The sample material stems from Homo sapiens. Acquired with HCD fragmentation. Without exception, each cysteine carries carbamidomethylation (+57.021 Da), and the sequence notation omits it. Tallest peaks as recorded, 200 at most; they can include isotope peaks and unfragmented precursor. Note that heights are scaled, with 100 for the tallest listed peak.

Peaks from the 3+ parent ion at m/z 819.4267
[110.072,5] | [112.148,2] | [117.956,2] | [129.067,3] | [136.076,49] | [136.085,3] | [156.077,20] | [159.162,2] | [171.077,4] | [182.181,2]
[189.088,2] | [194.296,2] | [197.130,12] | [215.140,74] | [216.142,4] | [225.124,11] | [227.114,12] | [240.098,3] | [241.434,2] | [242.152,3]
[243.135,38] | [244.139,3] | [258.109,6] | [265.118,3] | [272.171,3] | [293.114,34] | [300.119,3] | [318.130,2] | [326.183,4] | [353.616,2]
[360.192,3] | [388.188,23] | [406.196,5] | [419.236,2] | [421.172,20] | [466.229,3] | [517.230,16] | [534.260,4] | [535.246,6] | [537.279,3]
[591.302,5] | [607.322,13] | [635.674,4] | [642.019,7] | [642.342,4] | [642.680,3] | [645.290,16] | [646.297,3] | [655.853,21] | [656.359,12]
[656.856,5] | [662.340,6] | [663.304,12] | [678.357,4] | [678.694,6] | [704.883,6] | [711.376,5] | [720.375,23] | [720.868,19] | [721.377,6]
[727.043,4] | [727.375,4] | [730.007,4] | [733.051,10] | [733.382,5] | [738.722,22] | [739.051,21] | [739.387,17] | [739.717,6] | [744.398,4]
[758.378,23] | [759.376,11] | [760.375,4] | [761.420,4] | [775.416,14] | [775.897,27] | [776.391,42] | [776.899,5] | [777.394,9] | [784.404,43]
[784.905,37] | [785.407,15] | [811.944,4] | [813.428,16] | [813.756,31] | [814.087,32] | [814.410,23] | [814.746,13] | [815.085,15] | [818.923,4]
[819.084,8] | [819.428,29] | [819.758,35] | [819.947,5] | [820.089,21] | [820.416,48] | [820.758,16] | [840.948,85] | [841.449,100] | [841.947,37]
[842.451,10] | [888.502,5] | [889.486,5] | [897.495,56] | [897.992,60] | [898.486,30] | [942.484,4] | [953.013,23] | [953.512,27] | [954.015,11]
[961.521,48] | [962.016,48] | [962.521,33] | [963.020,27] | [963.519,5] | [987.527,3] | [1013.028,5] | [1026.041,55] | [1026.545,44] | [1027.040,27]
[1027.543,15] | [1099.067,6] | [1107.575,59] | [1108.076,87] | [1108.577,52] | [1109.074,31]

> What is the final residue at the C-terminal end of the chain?
H = histidine.

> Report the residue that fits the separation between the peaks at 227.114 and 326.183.
A difference of 99.069 is observed; it matches valine (V), residue mass 99.068.

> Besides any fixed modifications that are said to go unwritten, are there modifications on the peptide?
No, nothing to report.

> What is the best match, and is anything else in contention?
EIYEQLLQEGIDHLLAQHVAH (confident)

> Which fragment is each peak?
immonium H at 110.072 | immonium Y at 136.076 | y1 at 156.077 | a2 at 215.140 | a2 iso1 at 216.142 | b2-H2O at 225.124 | y2 at 227.114 | internal EQ-H2O at 240.098 | internal QL at 242.152 | b2 at 243.135 | b2 iso1 at 244.139 | internal EQ at 258.109 | internal YE-CO at 265.118 | internal YE at 293.114 | y3 at 326.183 | b3-H2O at 388.188 | b3 at 406.196 | internal YEQ at 421.172 | b4-H2O at 517.230 | internal IYEQ at 534.260 | b4 at 535.246 | y5 at 591.302 | b5-H2O at 645.290 | b5-H2O iso1 at 646.297 | y12++ at 655.853 | y12++ iso1 at 656.359 | y12++ iso2 at 656.856 | y6 at 662.340 | b5 at 663.304 | y13-H2O++ at 711.376 | y13++ at 720.375 | y19+++ at 738.722 | y19+++ iso1 at 739.051 | y19+++ iso2 at 739.387 | y19+++ iso3 at 739.717 | b6-H2O at 758.378 | b6-H2O iso1 at 759.376 | b6-H2O iso2 at 760.375 | y7 at 775.416 | y14-NH3++ at 775.897 | b6 at 776.391 | b6 iso1 at 777.394 | y14++ at 784.404 | y14++ iso1 at 784.905 | y14++ iso2 at 785.407 | precursor-H2O+++ at 813.428 | precursor-NH3+++ at 813.756 | precursor-NH3+++ iso1 at 814.087 | precursor+++ at 819.428 | precursor+++ iso1 at 819.758 | precursor+++ iso2 at 820.089 | y15++ at 840.948 | y15++ iso1 at 841.449 | y15++ iso2 at 841.947 | y15++ iso3 at 842.451 | y8 at 888.502 | y16++ at 897.495 | y16++ iso1 at 897.992 | y16++ iso2 at 898.486 | y17-NH3++ at 953.013 | y17-NH3++ iso1 at 953.512 | y17-NH3++ iso2 at 954.015 | y17++ at 961.521 | y17++ iso1 at 962.016 | y17++ iso2 at 962.521 | y17++ iso3 at 963.020 | y18++ at 1026.041 | y18++ iso1 at 1026.545 | y18++ iso2 at 1027.040 | y18++ iso3 at 1027.543 | y19-NH3++ at 1099.067 | y19++ at 1107.575 | y19++ iso1 at 1108.076 | y19++ iso2 at 1108.577 | y19++ iso3 at 1109.074